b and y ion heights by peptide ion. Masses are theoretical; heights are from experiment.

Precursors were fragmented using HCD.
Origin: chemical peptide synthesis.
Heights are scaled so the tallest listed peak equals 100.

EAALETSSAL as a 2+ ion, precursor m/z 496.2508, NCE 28
132.102 100 = y1; 201.087 8 = b2; 203.139 36 = y2; 272.124 14 = b3;
290.171 5 = y3; 385.208 13 = b4; 478.251 9 = y5; 514.251 15 = b5;
615.298 12 = b6; 789.362 3 = b8

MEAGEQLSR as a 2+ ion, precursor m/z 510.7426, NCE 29
175.119 7 = y1; 252.150 1 = y4^2+; 261.090 40 = b2; 262.151 7 = y2;
316.672 1 = y5^2+; 332.127 7 = b3; 375.235 13 = y3; 380.701 3 = y7^2+;
389.149 1 = b4; 503.294 13 = y4; 632.336 6 = y5; 689.358 33 = y6;
760.395 100 = y7; 889.437 32 = y8

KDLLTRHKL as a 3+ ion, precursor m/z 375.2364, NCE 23
132.102 9 = y1; 244.129 2 = b2; 260.197 6 = y2; 327.706 1 = y5^2+;
357.213 1 = b3; 364.227 12 = b6^2+; 384.248 9 = y6^2+; 397.256 2 = y3;
432.756 30 = b7^2+; 440.790 21 = y7^2+; 496.804 20 = b8^2+; 498.303 100 = y8^2+;
553.357 1 = y4; 654.405 9 = y5; 727.446 1 = b6; 767.489 8 = y6;
864.505 5 = b7

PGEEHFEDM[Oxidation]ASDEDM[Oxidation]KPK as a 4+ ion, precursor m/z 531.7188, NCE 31
147.113 16 = y1; 155.081 12 = b2; 244.166 42 = y2; 260.152 26 = y4^2+;
275.616 23 = b5^2+; 284.124 9 = b3; 317.665 11 = y5^2+; 349.151 11 = b6^2+;
372.261 13 = y3; 382.186 16 = y6^2+; 413.167 11 = b4; 413.672 17 = b7^2+;
433.513 3 = y11^3+; 439.700 12 = y7^2+; 471.185 86 = b8^2+; 483.216 16 = y8^2+;
518.734 6 = y9^2+; 519.296 21 = y4; 544.703 100 = b9^2+; 550.226 39 = b5;
571.236 6 = y14^3+; 580.222 36 = b10^2+; 592.252 4 = y10^2+; 614.250 5 = y15^3+;
623.738 10 = b11^2+; 634.323 40 = y5; 649.766 20 = y11^2+; 676.272 31 = y17^3+;
681.251 31 = b12^2+; 697.294 4 = b6; 714.287 10 = y12^2+; 745.772 5 = b13^2+;
763.365 25 = y6; 787.821 10 = y13^2+; 803.286 10 = b14^2+; 826.337 7 = b7;
878.392 36 = y7; 941.364 8 = b8; 965.424 24 = y8; 1036.462 5 = y9

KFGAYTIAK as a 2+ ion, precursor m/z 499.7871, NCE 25
147.113 14 = y1; 218.150 14 = y2; 276.171 10 = b2; 331.234 3 = y3;
333.192 1 = b3; 404.229 1 = b4; 432.282 4 = y4; 435.740 3 = y8^2+;
567.293 2 = b5; 595.345 4 = y5; 666.382 3 = y6; 668.340 5 = b6;
723.404 64 = y7; 781.424 11 = b7; 852.461 14 = b8; 870.472 100 = y8

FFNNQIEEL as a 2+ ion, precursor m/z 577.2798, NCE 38
132.102 100 = y1; 295.144 20 = b2; 409.187 19 = b3; 523.230 23 = b4;
651.289 30 = b5

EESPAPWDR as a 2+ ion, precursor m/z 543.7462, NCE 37
175.119 43 = y1; 259.092 13 = b2; 287.143 25 = y4^2+; 290.146 7 = y2;
371.188 8 = y6^2+; 476.225 7 = y3; 573.278 100 = y4; 644.315 21 = y5;
741.368 60 = y6; 828.400 27 = y7

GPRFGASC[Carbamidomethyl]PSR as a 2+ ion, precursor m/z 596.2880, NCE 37
155.081 17 = b2; 175.119 100 = y1; 311.183 22 = b3; 359.204 18 = y3;
515.273 51 = b5; 519.234 9 = y4; 567.777 11 = y10^2+; 586.310 7 = b6;
606.266 22 = y5; 673.342 18 = b7; 677.304 11 = y6; 734.325 76 = y7;
833.372 44 = b8; 881.393 90 = y8; 1017.457 16 = b10

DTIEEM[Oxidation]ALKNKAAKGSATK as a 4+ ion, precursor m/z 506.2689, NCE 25
147.113 1 = y1; 217.082 17 = b2; 330.166 1 = b3; 367.214 1 = y8^2+;
459.209 1 = b4; 463.251 1 = y5; 478.941 1 = y14^3+; 488.283 1 = y10^2+;
521.956 10 = y15^3+; 552.330 1 = y11^2+; 564.970 63 = y16^3+; 592.305 1 = b17^3+;
602.664 100 = y17^3+; 636.347 2 = y18^3+; 644.391 1 = y13^2+; 662.383 1 = y7;
733.420 1 = y8; 782.430 1 = y15^2+; 846.951 1 = y16^2+

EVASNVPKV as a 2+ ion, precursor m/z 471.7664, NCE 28
118.086 3 = y1; 229.118 14 = b2; 246.181 12 = y2; 278.676 1 = y5^2+;
300.155 2 = b3; 322.192 2 = y6^2+; 343.234 100 = y3; 357.711 5 = y7^2+;
387.187 1 = b4; 407.245 1 = y8^2+; 442.302 16 = y4; 501.230 1 = b5;
556.345 18 = y5; 600.299 2 = b6; 643.377 37 = y6; 714.414 77 = y7;
813.483 2 = y8

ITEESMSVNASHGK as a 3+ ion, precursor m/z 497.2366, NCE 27
147.113 1 = y1; 204.134 12 = y2; 215.139 32 = b2; 307.156 7 = y6^2+;
341.193 10 = y3; 344.182 1 = b3; 356.690 3 = y7^2+; 400.206 8 = y8^2+;
428.225 15 = y4; 465.727 6 = y9^2+; 473.224 2 = b4; 499.262 18 = y5;
509.243 20 = y10^2+; 560.256 2 = b5; 573.764 24 = y11^2+; 613.305 60 = y6;
638.285 52 = y12^2+; 688.809 100 = y13^2+; 691.297 2 = b6; 712.374 20 = y7;
778.329 2 = b7; 799.406 49 = y8; 930.446 16 = y9; 1017.478 28 = y10;
1146.521 13 = y11

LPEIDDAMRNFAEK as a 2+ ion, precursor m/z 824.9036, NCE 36
147.113 94 = y1; 211.144 51 = b2; 276.155 9 = y2; 340.187 85 = b3;
347.193 12 = y3; 494.261 9 = y4; 568.298 8 = b5; 655.314 22 = y11^2+;
764.405 11 = y6; 768.362 100 = y13^2+; 895.445 11 = y7; 966.483 58 = y8;
1081.510 49 = y9; 1196.536 68 = y10; 1309.620 53 = y11; 1438.663 46 = y12;
1502.694 7 = b13

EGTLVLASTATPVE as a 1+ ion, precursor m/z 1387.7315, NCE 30
247.129 8 = y2; 288.119 23 = b3; 344.182 100 = y3; 401.203 46 = b4;
445.229 32 = y4; 500.271 78 = b5; 613.356 47 = b6; 684.393 66 = b7;
771.425 17 = b8; 943.509 7 = b10; 1044.557 10 = b11

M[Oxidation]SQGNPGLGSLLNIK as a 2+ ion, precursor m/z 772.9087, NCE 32
147.113 14 = y1; 235.075 13 = b2; 260.197 7 = y2; 363.133 20 = b3;
374.240 14 = y3; 420.155 9 = b4; 487.324 12 = y4; 506.314 12 = y10^2+;
534.198 16 = b5; 600.408 5 = y5; 631.250 1 = b6; 655.875 1 = y13^2+;
687.440 5 = y6; 688.272 1 = b7; 699.391 1 = y14^2+; 744.461 29 = y7;
801.356 3 = b8; 857.545 9 = y8; 914.567 11 = y9; 1011.620 100 = y10;
1058.494 2 = b11; 1171.578 1 = b12; 1182.684 18 = y12; 1285.620 1 = b13;
1310.743 2 = y13; 1397.775 2 = y14